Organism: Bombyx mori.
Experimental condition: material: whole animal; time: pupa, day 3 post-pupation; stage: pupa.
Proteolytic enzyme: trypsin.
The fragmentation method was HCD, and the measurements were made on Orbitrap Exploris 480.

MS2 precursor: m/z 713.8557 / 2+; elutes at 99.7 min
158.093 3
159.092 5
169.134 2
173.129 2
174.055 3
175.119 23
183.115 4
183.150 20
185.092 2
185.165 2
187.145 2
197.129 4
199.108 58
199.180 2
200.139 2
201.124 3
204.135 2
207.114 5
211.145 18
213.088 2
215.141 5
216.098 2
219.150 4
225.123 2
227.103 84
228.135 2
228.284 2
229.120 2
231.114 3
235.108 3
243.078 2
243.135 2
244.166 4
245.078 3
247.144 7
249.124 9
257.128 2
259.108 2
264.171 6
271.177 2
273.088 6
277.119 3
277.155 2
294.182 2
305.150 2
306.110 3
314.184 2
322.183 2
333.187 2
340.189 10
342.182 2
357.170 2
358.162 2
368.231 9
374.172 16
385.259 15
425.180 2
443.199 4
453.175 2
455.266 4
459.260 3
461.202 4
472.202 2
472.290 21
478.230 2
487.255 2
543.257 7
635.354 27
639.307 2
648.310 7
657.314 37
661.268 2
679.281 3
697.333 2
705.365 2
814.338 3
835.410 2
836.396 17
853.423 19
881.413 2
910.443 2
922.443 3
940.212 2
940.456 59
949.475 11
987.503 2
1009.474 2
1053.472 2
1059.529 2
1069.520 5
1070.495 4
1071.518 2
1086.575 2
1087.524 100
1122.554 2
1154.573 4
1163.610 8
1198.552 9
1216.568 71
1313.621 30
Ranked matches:
1. IPEFSW(+31.99)YSPLR, probability 0.90
Mods: dioxidation on W6
Chemical formula: C68H95N15O19
Precursor error: +2.8 ppm
Backbone bonds with an ion: 9 of 10
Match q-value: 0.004
Precursor neutral mass: 1425.697 Da
Annotation:
175.119: y1
385.259: y3
472.290: y4
635.354: y5
853.423: y6
940.456: y7
1087.524: y8
1216.568: y9
1313.621: y10
657.314: y10^2
211.145: b2
340.189: b3
487.255: b4
158.093: y1-17
271.177: y2-17
368.231: y3-17
455.266: y4-17
835.410: y6-18
836.396: y6-17
922.443: y7-18
1069.520: y8-18
1070.495: y8-17
1198.552: y9-18
648.310: y10-18^2
183.150: a2
459.260: a4
185.092: internal SP
199.108: internal PE-28
207.114: internal FS-28
227.103: internal PE
235.108: internal FS
249.124: internal EF-28
259.108: internal EF-18
277.119: internal EF
306.110: internal SW(+31.99)
374.172: internal PEF
461.202: internal PEFS
159.092: immonium W